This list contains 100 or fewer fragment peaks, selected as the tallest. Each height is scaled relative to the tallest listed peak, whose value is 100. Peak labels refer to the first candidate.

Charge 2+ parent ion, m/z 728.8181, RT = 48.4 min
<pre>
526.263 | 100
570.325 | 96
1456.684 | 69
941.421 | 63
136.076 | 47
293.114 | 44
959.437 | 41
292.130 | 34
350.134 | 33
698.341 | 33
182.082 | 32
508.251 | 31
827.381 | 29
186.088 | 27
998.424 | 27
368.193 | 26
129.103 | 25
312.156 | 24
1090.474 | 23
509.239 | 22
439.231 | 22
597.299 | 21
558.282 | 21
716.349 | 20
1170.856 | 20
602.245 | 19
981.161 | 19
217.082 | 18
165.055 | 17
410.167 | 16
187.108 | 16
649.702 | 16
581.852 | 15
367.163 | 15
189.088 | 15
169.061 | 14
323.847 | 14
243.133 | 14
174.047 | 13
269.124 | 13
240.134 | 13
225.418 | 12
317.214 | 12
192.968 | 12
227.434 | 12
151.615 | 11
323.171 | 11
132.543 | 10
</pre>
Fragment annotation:
182.082: y1 +Y
367.163: y3 +GQ
998.424: y8
217.082: b2 +ES
716.349: b6
959.437: b8 +EN
1090.474: b9 +M
292.130: y2-H2O
293.114: y2-NH3
350.134: y3-NH3
312.156: b3-H2O
698.341: b6-H2O
827.381: b7-H2O
941.421: b8-H2O
189.088: a2
136.076: imm Y
Proposed peptides:
- ESIEKEENMGQY: confident, 99%
Molecular formula: C60H93N15O25S
Calculated monoisotopic mass: 1455.6188 Da
Intensity explained: 39%
Backbone bonds with an ion: 6 of 11
Observed mass: 1455.622 Da
Residues the ladder does not order: E1-S2, I3-E4, K5-E6, E7-N8, G10-Q11

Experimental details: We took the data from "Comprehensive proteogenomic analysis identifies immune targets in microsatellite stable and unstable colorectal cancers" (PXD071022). Sample from Homo sapiens. Conditions of this sample: material: primary tumor tissue (colon); clinical group: colorectal adenocarcinoma; extract: HLA class I peptides (W6/32 immunoprecipitation). No protease digestion was performed before the peptides were measured. Measurements were performed with Orbitrap Ascend as the instrument.